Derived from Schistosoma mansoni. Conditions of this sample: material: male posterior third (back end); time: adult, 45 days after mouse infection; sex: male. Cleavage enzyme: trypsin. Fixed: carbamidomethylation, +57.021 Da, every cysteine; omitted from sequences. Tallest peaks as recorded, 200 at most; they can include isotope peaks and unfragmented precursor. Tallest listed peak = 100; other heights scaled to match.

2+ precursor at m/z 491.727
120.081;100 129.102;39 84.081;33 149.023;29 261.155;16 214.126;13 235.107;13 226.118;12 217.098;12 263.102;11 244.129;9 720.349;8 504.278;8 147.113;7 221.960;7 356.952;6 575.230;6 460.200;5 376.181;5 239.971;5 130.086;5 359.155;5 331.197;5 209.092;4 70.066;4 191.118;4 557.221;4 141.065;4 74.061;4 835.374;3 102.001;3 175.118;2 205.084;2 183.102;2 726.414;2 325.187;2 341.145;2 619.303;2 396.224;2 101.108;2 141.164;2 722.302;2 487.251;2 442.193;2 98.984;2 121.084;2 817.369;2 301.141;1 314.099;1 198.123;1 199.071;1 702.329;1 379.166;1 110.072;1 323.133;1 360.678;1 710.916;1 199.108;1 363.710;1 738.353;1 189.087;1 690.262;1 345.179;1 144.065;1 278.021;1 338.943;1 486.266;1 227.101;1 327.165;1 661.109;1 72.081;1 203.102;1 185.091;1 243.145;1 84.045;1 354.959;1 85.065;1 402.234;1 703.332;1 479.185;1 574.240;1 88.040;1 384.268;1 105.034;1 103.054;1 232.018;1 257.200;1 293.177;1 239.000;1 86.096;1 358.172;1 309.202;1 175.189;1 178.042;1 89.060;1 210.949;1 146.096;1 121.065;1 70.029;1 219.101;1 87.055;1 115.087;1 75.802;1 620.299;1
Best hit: FDTDKDNK (prob. 99%)
Modifications: none
Monoisotopic mass: 981.4403 Da
Cleavages seen: 7 of 7
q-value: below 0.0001
Protein's organism: Schistosoma mansoni
Matched peaks: 74.061 [Imm-T], 84.081 [Imm-K-NH3], 87.055 [Imm-N], 88.040 [Imm-D], 101.108 [Imm-K], 120.081 [Imm-F], 121.084 [Imm-F isotope], 129.102 [y1-H2O], 130.086 [y1-NH3], 147.113 [y1], 235.107 [a2], 243.145 [y2-H2O], 244.129 [y2-NH3], 261.155 [y2], 263.102 [b2], 327.165 [int TDK-H2O], 345.179 [int TDK], 358.172 [y3-H2O], 359.155 [y3-NH3], 360.678 [y6++], 376.181 [y3], 460.200 [int DTDK], 486.266 [y4-H2O], 487.251 [y4-NH3], 504.278 [y4], 619.303 [y5], 720.349 [y6], 722.302 [b6], 817.369 [y7-H2O], 835.374 [y7]